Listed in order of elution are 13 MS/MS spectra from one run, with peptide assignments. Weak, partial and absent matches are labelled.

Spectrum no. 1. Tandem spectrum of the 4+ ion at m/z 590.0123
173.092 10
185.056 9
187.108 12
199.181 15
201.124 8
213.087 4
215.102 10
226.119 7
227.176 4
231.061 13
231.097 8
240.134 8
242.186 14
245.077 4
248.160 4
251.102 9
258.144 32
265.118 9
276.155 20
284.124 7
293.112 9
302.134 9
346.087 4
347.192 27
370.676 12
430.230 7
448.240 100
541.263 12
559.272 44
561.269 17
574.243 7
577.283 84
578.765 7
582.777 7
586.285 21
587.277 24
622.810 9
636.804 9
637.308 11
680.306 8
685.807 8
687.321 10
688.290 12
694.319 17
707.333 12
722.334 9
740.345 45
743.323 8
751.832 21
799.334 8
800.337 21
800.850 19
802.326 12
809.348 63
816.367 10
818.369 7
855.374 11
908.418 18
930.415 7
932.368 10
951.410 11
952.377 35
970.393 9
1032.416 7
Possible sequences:
1. LKDNDTENKDVDDDYETAEK: 0.99
PTMs: none
Elemental formula: C96H149N25O44
Backbone bonds with an ion: 14 of 19
Protein: AT-rich interactive domain-containing protein 4A (ARID4A, P29374)
Order not shown by the fragments: L1-K2, D3-D5, K9-D10, E19-K20
Fragment assignments: TA internal at 173.09, DV-CO internal at 187.11, TE-H2O internal at 213.09, DV internal at 215.10, DD internal at 231.06, TE internal at 231.10, b2 at 242.19, y2-H2O at 258.14, YE-CO internal at 265.12, y2 at 276.16, ETA-H2O internal at 284.12, YE internal at 293.11, ETA internal at 302.13, DDD internal at 346.09, y3 at 347.19, y6^2 at 370.68, y4-H2O at 430.23, y4 at 448.24, y5-H2O at 559.27, y5 at 577.28, b10-NH3^2 at 578.77, b5 at 586.29, b10^2 at 587.28, b11^2 at 636.80, b11^2 13C at 637.31, b12-NH3^2 at 685.81, b6 at 687.32, b12^2 at 694.32, y6-H2O at 722.33, y6 at 740.35, b13-NH3^2 at 743.32, b13^2 at 751.83, b7-NH3 at 799.33, b14-H2O^2 at 800.34, b14^2 at 809.35, b7 at 816.37, y7 at 855.37, b8 at 930.42, y8-H2O at 952.38, y8 at 970.39

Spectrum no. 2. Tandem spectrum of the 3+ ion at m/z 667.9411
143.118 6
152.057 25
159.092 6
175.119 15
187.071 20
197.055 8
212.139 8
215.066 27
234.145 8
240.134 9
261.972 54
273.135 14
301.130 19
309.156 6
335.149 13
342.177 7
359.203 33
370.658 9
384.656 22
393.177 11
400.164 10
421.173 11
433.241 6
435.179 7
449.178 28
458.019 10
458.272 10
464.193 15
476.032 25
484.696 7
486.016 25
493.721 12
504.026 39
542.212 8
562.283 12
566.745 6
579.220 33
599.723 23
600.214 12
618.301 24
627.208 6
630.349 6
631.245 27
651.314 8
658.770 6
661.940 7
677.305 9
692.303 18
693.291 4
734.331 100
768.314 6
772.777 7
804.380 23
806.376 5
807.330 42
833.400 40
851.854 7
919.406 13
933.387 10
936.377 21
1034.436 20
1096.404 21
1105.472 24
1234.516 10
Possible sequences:
1. HYNTN[Deamidated]HEADDWC[Carbamidomethyl]VPSR: 0.60
2. HYN[Deamidated]TNHEADDWC[Carbamidomethyl]VPSR: 0.40
The doubt is over which residue is modified.
Protein: [Pyruvate dehydrogenase (acetyl-transferring)] kinase isozyme 1, mitochondrial (PDK1, Q15118)
Fragment assignments (top candidate): immonium W at 159.09, y1 at 175.12, a2 at 273.14, b2 at 301.13, y3-NH3 at 342.18, y3 at 359.20, b6^2 at 384.66, b7^2 at 449.18, y4 at 458.27, b8^2 at 484.70, b9^2 at 542.21, b10^2 at 599.72, y5 at 618.30, b5 at 631.25, parent-H2O^3 at 661.94, b12^2 at 772.78, y6 at 804.38, y7 at 919.41, y8 at 1034.44, y9 at 1105.47, y10 at 1234.52

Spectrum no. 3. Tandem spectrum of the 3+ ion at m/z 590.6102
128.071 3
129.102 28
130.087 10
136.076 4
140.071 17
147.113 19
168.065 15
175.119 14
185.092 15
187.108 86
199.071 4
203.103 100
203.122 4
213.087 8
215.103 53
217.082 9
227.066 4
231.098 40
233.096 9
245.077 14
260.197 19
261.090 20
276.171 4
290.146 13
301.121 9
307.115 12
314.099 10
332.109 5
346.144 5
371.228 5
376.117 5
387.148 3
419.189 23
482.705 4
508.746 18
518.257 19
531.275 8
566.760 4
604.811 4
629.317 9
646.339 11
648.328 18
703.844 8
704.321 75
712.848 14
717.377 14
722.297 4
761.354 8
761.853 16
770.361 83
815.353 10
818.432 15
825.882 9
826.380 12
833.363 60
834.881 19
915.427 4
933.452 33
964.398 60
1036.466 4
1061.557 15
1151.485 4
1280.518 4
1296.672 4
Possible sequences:
1. TEDESFKDTAQEELK: 0.99
PTMs: none
Elemental formula: C74H116N18O32
Backbone bonds with an ion: 12 of 14
Protein: Nesprin-1 (SYNE1, Q8NF91)
Order not shown by the fragments: Q11-E13
Fragment assignments: y1-H2O at 129.10, y1-NH3 at 130.09, y1 at 147.11, ES-H2O internal at 199.07, a2 at 203.10, b2-H2O at 213.09, ES internal at 217.08, ED-H2O internal at 227.07, b2 at 231.10, ED internal at 245.08, y2 at 260.20, FK internal at 276.17, DES-H2O internal at 314.10, DES internal at 332.11, y3-H2O at 371.23, QEE internal at 387.15, b7^2 at 419.19, y9^2 at 531.28, y10^2 at 604.81, y5-NH3 at 629.32, y5 at 646.34, y11^2 at 648.33, y12-H2O^2 at 703.84, y12^2 at 712.85, y6 at 717.38, y13-H2O^2 at 761.35, y13-NH3^2 at 761.85, y13^2 at 770.36, y7 at 818.43, y14-H2O^2 at 825.88, y14-H2O^2 13C at 826.38, y14^2 at 834.88, y8 at 933.45
Probably mixed in: DVMEDAVEDR, charge 2, m/z 589.76; its peaks: y1 at 175.12, b2 at 215.10, y2 at 290.15, b3 at 346.14, y4 at 518.26, y6 at 704.32, y7 at 833.36, y8 at 964.40

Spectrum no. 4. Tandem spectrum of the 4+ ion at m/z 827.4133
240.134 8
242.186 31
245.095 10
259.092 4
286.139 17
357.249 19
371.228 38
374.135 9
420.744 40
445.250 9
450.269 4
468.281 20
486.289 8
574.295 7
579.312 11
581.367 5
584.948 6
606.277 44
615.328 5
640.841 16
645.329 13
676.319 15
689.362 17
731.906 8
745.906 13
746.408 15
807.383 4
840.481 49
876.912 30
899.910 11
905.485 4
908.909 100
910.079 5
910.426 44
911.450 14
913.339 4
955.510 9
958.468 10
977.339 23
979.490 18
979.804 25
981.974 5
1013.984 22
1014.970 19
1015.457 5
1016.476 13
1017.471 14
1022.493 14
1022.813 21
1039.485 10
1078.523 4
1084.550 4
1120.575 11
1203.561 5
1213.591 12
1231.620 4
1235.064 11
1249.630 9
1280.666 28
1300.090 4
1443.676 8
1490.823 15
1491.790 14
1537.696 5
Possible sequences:
1. IKEPIKEPSEEPLPM[Oxidation]ETEEEDPKEEPIK: 0.99
PTMs: oxidation on M15
Elemental formula: C144H232N32O54S
Backbone bonds with an ion: 17 of 27
Protein: Transcription elongation regulator 1 (TCERG1, O14776)
Order not shown by the fragments: I1-K2, K6-E7, P8-E11, P14-E16, T17-E18, P22-K23, I27-K28
Fragment assignments: b2 at 242.19, PM[Oxidation] internal at 245.10, EE internal at 259.09, y3 at 357.25, b3 at 371.23, PM[Oxidation]E internal at 374.14, y7^2 at 420.74, b4-H2O at 450.27, b4 at 468.28, y4 at 486.29, b5 at 581.37, y15^3 at 606.28, y5 at 615.33, b11^2 at 640.84, y17^3 at 676.32, b12^2 at 689.36, b13^2 at 745.91, b13^2 13C at 746.41, y7 at 840.48, y15-CH4SO^2 at 876.91, y15-H2O^2 at 899.91, y15^2 at 908.91, y8 at 955.51, y17-CH4SO^2 at 981.97, y17^2 at 1013.98, b26^3 at 1016.48, y26^3 at 1022.49, y9 at 1084.55, y10 at 1213.59, y21^2 at 1235.06, b11 at 1280.67, y12 at 1443.68, b13 at 1490.82

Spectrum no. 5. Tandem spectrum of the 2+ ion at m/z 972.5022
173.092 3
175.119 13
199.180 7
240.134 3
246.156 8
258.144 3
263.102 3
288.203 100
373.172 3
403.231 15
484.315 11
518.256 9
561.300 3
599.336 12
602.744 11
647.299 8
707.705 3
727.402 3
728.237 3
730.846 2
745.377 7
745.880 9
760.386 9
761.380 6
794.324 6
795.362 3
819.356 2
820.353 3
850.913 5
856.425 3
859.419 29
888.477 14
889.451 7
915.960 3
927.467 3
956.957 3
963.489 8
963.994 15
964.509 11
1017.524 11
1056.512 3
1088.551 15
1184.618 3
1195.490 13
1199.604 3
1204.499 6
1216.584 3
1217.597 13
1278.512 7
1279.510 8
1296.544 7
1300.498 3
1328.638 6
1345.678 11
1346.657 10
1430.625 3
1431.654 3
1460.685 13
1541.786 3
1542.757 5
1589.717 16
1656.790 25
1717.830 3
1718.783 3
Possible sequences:
1. LIKEDQEAEKLEDDIR: 0.99
PTMs: none
Elemental formula: C82H138N22O32
Backbone bonds with an ion: 15 of 15
Protein: E3 ubiquitin-protein ligase TRIM22 (TRIM22, Q8IYM9)
Order not shown by the fragments: none
Fragment assignments: y1 at 175.12, a2 at 199.18, KE-H2O internal at 240.13, KE internal at 258.14, y2 at 288.20, KED internal at 373.17, y3 at 403.23, b4 at 484.32, y4 at 518.26, b5 at 599.34, y5 at 647.30, b6 at 727.40, y12^2 at 730.85, y6 at 760.39, y13^2 at 795.36, y14-NH3^2 at 850.91, b7 at 856.43, y14^2 at 859.42, y7 at 888.48, y15^2 at 915.96, b8 at 927.47, parent-H2O^2 at 963.49, parent-NH3^2 at 963.99, y8 at 1017.52, b9 at 1056.51, y9 at 1088.55, b10 at 1184.62, y10-H2O at 1199.60, y10 at 1217.60, y11-NH3 at 1328.64, y11 at 1345.68, y12 at 1460.69, b13 at 1541.79, y13 at 1589.72, b14 at 1656.79, y14 at 1717.83

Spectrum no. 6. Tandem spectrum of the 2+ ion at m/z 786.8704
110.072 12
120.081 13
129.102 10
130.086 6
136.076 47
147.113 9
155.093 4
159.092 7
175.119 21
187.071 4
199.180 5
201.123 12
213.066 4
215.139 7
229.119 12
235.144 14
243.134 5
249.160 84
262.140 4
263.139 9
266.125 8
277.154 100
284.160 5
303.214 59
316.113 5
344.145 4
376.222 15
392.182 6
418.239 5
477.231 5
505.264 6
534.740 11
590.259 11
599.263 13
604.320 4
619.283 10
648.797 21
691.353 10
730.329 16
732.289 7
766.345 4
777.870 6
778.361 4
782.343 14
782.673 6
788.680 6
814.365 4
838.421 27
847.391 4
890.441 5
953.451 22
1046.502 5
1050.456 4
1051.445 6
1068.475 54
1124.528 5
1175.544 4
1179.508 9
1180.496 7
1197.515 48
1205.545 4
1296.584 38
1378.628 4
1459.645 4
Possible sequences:
1. IYVEN[Deamidated]DFSWDKR: 0.99
PTMs: deamidation on N5
Elemental formula: C72H101N17O23
Backbone bonds with an ion: 11 of 11
Protein: Integrin alpha-IIb (ITGA2B, P08514)
Order not shown by the fragments: none
Fragment assignments: immonium F at 120.08, immonium Y at 136.08, immonium W at 159.09, y1 at 175.12, VE-CO internal at 201.12, VE internal at 229.12, YV-CO internal at 235.14, a2 at 249.16, YV internal at 263.14, b2 at 277.15, y2 at 303.21, VEN[Deamidated] internal at 344.15, b3 at 376.22, YVE internal at 392.18, y3 at 418.24, y7^2 at 477.23, b4 at 505.26, y8^2 at 534.74, y9-H2O^2 at 590.26, y9^2 at 599.26, y4 at 604.32, y10^2 at 648.80, y5 at 691.35, y11^2 at 730.33, parent-H2O^2 at 777.87, parent-NH3^2 at 778.36, y6 at 838.42, y7 at 953.45, y8-H2O at 1050.46, y8-NH3 at 1051.45, y8 at 1068.48, y9-H2O at 1179.51, y9-NH3 at 1180.50, y9 at 1197.52, y10 at 1296.58, y11 at 1459.65

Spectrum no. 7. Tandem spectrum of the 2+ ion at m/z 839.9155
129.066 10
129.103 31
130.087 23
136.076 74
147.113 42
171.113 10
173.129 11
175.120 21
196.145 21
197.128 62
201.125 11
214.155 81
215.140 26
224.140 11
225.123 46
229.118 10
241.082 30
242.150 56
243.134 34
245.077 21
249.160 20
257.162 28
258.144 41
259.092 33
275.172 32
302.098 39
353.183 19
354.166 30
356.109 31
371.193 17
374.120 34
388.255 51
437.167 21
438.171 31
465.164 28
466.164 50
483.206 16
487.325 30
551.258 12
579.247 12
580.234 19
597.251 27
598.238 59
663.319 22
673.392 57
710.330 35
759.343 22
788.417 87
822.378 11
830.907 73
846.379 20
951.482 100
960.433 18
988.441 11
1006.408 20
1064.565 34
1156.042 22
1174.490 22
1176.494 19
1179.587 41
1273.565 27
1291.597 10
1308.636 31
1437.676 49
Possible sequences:
1. QLEEDLYDGQ[Deamidated]VLQK: 0.99
PTMs: deamidation on Q10
Elemental formula: C73H115N17O28
Backbone bonds with an ion: 11 of 13
Protein: Beta-parvin (PARVB, Q9HBI1)
Order not shown by the fragments: Q1-L2, G9-Q10
Fragment assignments: y1-H2O at 129.10, y1-NH3 at 130.09, immonium Y at 136.08, y1 at 147.11, DL-CO internal at 201.13, a2 at 214.16, LE-CO internal at 215.14, b2-H2O at 224.14, b2-NH3 at 225.12, DL internal at 229.12, EE-H2O internal at 241.08, b2 at 242.15, LE internal at 243.13, ED internal at 245.08, y2-H2O at 257.16, y2-NH3 at 258.14, EE internal at 259.09, y2 at 275.17, DGQ[Deamidated] internal at 302.10, b3-H2O at 353.18, b3-NH3 at 354.17, EED-H2O internal at 356.11, b3 at 371.19, EED internal at 374.12, y3 at 388.26, YDGQ[Deamidated] internal at 465.16, b4-NH3 at 483.21, y4 at 487.33, b5-H2O at 597.25, b5-NH3 at 598.24, y6 at 673.39, b6-H2O at 710.33, y7 at 788.42, parent-H2O^2 at 830.91, y8 at 951.48, y9 at 1064.57, b10-H2O at 1174.49, y10 at 1179.59, b11-H2O at 1273.57, y11-NH3 at 1291.60, y11 at 1308.64, y12 at 1437.68

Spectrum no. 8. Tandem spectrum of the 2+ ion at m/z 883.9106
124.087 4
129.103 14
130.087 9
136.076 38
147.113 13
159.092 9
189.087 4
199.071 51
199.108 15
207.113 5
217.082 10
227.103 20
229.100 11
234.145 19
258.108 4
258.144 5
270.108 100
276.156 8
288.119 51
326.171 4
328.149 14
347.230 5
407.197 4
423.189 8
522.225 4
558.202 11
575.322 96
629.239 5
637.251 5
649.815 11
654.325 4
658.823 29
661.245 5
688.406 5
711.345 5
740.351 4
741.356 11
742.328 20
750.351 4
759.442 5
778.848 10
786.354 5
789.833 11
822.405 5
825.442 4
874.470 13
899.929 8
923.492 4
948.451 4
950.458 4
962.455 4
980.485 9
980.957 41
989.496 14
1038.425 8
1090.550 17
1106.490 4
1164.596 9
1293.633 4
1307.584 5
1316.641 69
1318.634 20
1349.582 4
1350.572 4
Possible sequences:
1. DTAYPETN[Deamidated]DAIPMISK: 0.99
PTMs: deamidation on N8
Elemental formula: C76H119N17O29S
Backbone bonds with an ion: 12 of 15
Protein: Structural maintenance of chromosomes protein 3 (SMC3, Q9UQE7)
Order not shown by the fragments: D1-T2, P5-E6, P12-M13
Fragment assignments: y1-H2O at 129.10, y1-NH3 at 130.09, immonium Y at 136.08, y1 at 147.11, a2 at 189.09, b2-H2O at 199.07, PE-CO internal at 199.11, b2 at 217.08, PE internal at 227.10, PM internal at 229.10, y2 at 234.15, b3-H2O at 270.11, b3 at 288.12, PET internal at 328.15, y3 at 347.23, PETN[Deamidated]D internal at 558.20, y5 at 575.32, PETN[Deamidated]DA internal at 629.24, y12-H2O^2 at 649.82, y12^2 at 658.82, y6 at 688.41, y13^2 at 740.35, y7 at 759.44, y8 at 874.47, y9 at 989.50, y10 at 1090.55, y12 at 1316.64

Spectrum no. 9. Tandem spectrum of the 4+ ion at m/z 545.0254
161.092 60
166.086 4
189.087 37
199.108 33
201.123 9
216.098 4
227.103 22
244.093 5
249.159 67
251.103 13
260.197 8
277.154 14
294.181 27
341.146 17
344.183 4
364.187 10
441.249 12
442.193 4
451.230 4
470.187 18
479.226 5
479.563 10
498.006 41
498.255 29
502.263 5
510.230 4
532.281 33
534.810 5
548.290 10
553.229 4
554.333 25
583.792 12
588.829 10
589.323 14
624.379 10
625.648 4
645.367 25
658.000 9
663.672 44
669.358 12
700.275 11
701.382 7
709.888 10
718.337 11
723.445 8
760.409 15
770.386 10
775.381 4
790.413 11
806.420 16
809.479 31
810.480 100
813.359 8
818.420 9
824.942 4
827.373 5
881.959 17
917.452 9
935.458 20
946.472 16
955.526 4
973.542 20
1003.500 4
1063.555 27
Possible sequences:
1. TSPENETELIKEHDLFFK: 0.99
PTMs: none
Elemental formula: C98H149N23O33
Backbone bonds with an ion: 15 of 17
Protein: Phospholipid-transporting ATPase IF (ATP11B, Q9Y2G3)
Order not shown by the fragments: T1-S2, F17-K18
Fragment assignments: a2 at 161.09, b2 at 189.09, PE-CO internal at 199.11, EN-CO internal at 216.10, PE internal at 227.10, EN internal at 244.09, y2-NH3 at 277.15, y2 at 294.18, PEN internal at 341.15, TEL internal at 344.18, y3 at 441.25, PENE internal at 470.19, y16^4 at 498.01, y16^4 13C at 498.26, KEHD internal at 510.23, y8^2 at 532.28, y4 at 554.33, y9^2 at 588.83, y10^2 at 645.37, y16^3 at 663.67, y5 at 669.36, PENETE internal at 700.28, y11-NH3^2 at 701.38, y11^2 at 709.89, y12^2 at 760.41, y6 at 806.42, y13^2 at 824.94, y14^2 at 881.96, y7-H2O at 917.45, y7 at 935.46, y15^2 at 946.47, y8 at 1063.56

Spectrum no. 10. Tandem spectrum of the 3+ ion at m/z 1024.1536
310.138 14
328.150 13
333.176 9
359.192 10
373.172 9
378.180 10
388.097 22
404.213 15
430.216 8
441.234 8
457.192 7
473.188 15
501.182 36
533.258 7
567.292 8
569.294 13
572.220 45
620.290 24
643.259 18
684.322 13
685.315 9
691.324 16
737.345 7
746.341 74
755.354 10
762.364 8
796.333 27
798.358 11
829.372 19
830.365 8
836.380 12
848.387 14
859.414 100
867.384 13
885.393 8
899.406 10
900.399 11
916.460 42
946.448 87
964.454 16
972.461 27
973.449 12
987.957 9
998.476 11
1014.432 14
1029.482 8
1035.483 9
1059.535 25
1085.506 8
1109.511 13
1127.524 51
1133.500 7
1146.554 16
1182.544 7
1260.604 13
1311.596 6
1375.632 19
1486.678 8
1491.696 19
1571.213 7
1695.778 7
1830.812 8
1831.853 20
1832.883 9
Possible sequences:
1. VEGSPTEEANLPTELQDNSLSPAASEAGEK: 0.99
PTMs: none
Elemental formula: C127H204N34O54
Backbone bonds with an ion: 16 of 29
Protein: Lipopolysaccharide-responsive and beige-like anchor protein (LRBA, P50851)
Order not shown by the fragments: V1-S4, P5-A9, P12-Q16, G28-K30
Fragment assignments: PTE-H2O internal at 310.14, PTE internal at 328.15, y3 at 333.18, b4 at 373.17, y4 at 404.21, y9^2 at 430.22, LPTE internal at 441.23, PTEE internal at 457.19, y5 at 533.26, PTELQ internal at 569.29, y6 at 620.29, PTELQD internal at 684.32, y7 at 691.32, y8 at 762.36, y9 at 859.41, b9 at 900.40, y10 at 946.45, y19^2 at 972.46, b10 at 1014.43, y11 at 1059.54, b11-H2O at 1109.51, b11 at 1127.52, y12 at 1146.55, y13 at 1260.60, y14 at 1375.63, y15-NH3 at 1486.68

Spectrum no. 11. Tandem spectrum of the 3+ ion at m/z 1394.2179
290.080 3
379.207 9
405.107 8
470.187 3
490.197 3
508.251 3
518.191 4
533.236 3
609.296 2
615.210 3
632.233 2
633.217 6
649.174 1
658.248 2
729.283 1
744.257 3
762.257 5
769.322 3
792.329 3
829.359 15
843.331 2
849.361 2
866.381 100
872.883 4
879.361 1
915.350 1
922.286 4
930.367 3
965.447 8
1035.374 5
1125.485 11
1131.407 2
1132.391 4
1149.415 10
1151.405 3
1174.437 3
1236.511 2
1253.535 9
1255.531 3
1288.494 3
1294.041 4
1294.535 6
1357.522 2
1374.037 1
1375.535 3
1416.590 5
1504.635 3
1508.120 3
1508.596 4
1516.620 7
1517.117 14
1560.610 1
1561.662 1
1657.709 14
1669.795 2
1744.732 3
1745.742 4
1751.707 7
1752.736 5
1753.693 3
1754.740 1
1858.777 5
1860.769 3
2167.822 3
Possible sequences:
1. C[Carbamidomethyl]EDIDEC[Carbamidomethyl]LNPSTC[Carbamidomethyl]PDEQC[Carbamidomethyl]VNSPGSYQC[Carbamidomethyl]VPC[Carbamidomethyl]TEGFR: 0.99
PTMs: carbamidomethylation on C1, carbamidomethylation on C7, carbamidomethylation on C13, carbamidomethylation on C18, carbamidomethylation on C27 and carbamidomethylation on C30
Elemental formula: C167H254N48O66S6
Backbone bonds with an ion: 22 of 34
Protein: Latent-transforming growth factor beta-binding protein 1 (LTBP1, Q14766)
Order not shown by the fragments: C1-E2, P10-T12, P14-V19, P22-S24, G33-R35
Fragment assignments: b2 at 290.08, y3 at 379.21, b3 at 405.11, PDEQ internal at 470.19, a4 at 490.20, y4 at 508.25, b4 at 518.19, PGSYQ internal at 533.24, y5 at 609.30, b5-H2O at 615.21, b5 at 633.22, PSTC[Carbamidomethyl]PD internal at 658.25, PDEQC[Carbamidomethyl]V internal at 729.28, b6-H2O at 744.26, b6 at 762.26, y6 at 769.32, y14^2 at 829.36, y7-NH3 at 849.36, y7 at 866.38, y15^2 at 872.88, b7 at 922.29, y8 at 965.45, b8 at 1035.37, y9 at 1125.49, b9-H2O at 1131.41, b9-NH3 at 1132.39, b9 at 1149.42, y10-NH3 at 1236.51, y10 at 1253.54, y22^2 at 1294.04, y22^2 13C at 1294.54, y23^2 at 1374.04, y11 at 1416.59, y26-NH3^2 at 1508.12, y26^2 at 1516.62, y26^2 13C at 1517.12, y14 at 1657.71, y15 at 1744.73, y15 13C at 1745.74, y16 at 1858.78

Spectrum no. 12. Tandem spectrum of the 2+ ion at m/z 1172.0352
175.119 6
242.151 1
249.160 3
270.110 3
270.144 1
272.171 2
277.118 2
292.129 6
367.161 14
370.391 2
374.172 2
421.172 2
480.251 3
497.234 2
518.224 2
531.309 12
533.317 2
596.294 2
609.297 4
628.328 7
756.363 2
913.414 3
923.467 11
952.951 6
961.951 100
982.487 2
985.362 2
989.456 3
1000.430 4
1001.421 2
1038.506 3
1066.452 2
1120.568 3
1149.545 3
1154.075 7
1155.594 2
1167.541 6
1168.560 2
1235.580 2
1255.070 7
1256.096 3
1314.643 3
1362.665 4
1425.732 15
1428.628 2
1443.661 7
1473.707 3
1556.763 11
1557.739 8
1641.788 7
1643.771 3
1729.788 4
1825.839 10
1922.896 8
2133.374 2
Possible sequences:
1. SGFEPPGDIEFEDYTQPMKR: 0.99
PTMs: none
Elemental formula: C104H151N25O35S
Backbone bonds with an ion: 9 of 19
Protein: Formin-binding protein 1 (FNBP1, Q96RU3)
Order not shown by the fragments: S1-F3, P6-I9, E10-F11, Y14-Q16, P17-K19
Fragment assignments: y1 at 175.12, PGD internal at 270.11, FE internal at 277.12, b3 at 292.13, PPGD internal at 367.16, FEP internal at 374.17, b4 at 421.17, b5 at 518.22, y4 at 531.31, y15^2 at 913.41, y7 at 923.47, y16-H2O^2 at 952.95, y16^2 at 961.95, y8 at 1038.51, y9-H2O at 1149.55, y9 at 1167.54, y11 at 1443.66, y15 at 1825.84, y16 at 1922.90

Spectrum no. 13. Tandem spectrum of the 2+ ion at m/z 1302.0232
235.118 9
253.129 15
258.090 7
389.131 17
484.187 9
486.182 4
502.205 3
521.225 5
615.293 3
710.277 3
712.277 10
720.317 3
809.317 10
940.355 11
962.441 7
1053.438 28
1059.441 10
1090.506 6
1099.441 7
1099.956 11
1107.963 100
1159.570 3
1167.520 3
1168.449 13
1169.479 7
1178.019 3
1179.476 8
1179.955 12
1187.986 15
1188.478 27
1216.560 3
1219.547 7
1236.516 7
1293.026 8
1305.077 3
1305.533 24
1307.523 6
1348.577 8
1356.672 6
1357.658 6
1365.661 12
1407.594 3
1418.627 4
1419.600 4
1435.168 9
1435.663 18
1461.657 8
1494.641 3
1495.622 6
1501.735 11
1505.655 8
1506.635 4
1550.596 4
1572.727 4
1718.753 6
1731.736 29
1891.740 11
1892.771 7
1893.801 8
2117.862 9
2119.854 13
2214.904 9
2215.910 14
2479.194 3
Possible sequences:
1. MPC[Carbamidomethyl]PPEC[Carbamidomethyl]PESLHDLMC[Carbamidomethyl]QC[Carbamidomethyl]WR: 0.99
PTMs: carbamidomethylation on C3, carbamidomethylation on C7, carbamidomethylation on C16 and carbamidomethylation on C18
Elemental formula: C107H163N31O33S6
Backbone bonds with an ion: 14 of 19
Protein: Proto-oncogene tyrosine-protein kinase Src (SRC, P12931)
Order not shown by the fragments: P5-E6, P8-E9, C16-Q17, C18-R20
Fragment assignments: PC[Carbamidomethyl] internal at 258.09, b3 at 389.13, C[Carbamidomethyl]PPE internal at 484.19, b4 at 486.18, y3 at 521.23, PPEC[Carbamidomethyl]PE internal at 710.28, b6 at 712.28, y5 at 809.32, y6 at 940.36, y7 at 1053.44, y16^2 at 1059.44, y17-NH3^2 at 1099.44, y17^2 at 1107.96, y8 at 1168.45, y18-NH3^2 at 1179.48, y18^2 at 1187.99, y18^2 13C at 1188.48, y19^2 at 1236.52, parent-H2O^2 at 1293.03, y9 at 1305.53, y10 at 1418.63, y11 at 1505.66, b13 at 1550.60, y13 at 1731.74, y14 at 1891.74, y16 at 2117.86, y17 at 2214.90, y17 13C at 2215.91

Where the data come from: The sample material stems from Homo sapiens. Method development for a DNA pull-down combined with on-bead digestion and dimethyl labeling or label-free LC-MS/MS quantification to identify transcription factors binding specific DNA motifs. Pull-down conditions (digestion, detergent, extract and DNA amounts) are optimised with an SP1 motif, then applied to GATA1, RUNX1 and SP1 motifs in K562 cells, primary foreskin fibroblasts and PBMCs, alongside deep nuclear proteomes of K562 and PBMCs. Recorded for this sample: material: peripheral blood mononuclear cell nuclear extract; treatment: none (nuclear proteome); extract: nuclear extract, FASP digest; method: label-free, SAX fractionation; fraction: SAX pH 3. Proteins were digested with trypsin. Note that fragmentation was by HCD.